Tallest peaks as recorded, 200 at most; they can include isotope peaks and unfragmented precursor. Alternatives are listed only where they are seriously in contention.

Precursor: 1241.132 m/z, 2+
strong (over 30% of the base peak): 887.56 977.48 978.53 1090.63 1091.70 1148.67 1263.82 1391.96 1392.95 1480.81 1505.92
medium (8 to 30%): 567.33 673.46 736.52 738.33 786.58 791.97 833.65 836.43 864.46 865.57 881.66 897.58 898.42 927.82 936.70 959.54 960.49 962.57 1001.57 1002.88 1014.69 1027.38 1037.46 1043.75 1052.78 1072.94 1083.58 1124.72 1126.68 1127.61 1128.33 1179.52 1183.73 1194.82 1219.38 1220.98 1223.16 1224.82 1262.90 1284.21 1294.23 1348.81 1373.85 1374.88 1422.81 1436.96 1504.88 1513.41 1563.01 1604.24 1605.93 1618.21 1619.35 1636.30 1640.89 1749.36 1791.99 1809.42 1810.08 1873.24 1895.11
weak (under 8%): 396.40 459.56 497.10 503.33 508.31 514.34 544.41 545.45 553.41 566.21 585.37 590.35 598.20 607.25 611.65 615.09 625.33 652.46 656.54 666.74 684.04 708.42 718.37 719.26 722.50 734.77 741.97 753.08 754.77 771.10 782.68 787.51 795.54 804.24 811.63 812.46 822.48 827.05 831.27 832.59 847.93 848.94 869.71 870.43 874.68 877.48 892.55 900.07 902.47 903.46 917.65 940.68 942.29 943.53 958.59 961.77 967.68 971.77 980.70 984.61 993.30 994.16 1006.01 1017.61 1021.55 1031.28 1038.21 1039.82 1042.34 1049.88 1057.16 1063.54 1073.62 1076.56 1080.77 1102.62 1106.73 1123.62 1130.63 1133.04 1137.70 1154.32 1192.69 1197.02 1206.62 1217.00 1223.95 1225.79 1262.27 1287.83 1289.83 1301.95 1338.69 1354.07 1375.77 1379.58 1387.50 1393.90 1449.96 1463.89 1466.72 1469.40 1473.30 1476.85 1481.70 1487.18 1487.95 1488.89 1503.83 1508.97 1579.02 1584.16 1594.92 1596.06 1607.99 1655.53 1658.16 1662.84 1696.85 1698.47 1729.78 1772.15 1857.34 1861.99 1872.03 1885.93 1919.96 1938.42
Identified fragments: 545.45 y5, 673.46 y6, 786.58 y7, 887.56 y8, 1001.57 y9, 1148.67 y10, 1262.90 y11, 1391.96 y12, 1504.88 y13, 736.52 b6, 864.46 b7, 977.48 b8, 1090.63 b9, 1480.81 b12, 1594.92 b13, 984.61 y9-NH3, 718.37 b6-H2O, 959.54 b8-H2O, 1073.62 b9-NH3, 1791.99 b15-NH3, 1919.96 b16-NH3, 708.42 a6, 836.43 a7, 787.51 y7 13C, 978.53 b8 13C, 1392.95 y12 13C, 1481.70 b12 13C
First choice: (+57.02)-VSFTDEQLIENFNTLQDVLAK
Posterior probability: 70%
Runners-up: something else, 30%
Precursor neutral mass: 2480.249 Da

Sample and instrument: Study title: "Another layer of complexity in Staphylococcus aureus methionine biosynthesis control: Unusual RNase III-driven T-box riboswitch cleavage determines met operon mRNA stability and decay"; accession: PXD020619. Species: Staphylococcus aureus subsp. aureus str. Newman. Proteins were digested with trypsin. Fragment ions were generated by CID. Expect fragment mass errors of up to 0.5 m/z.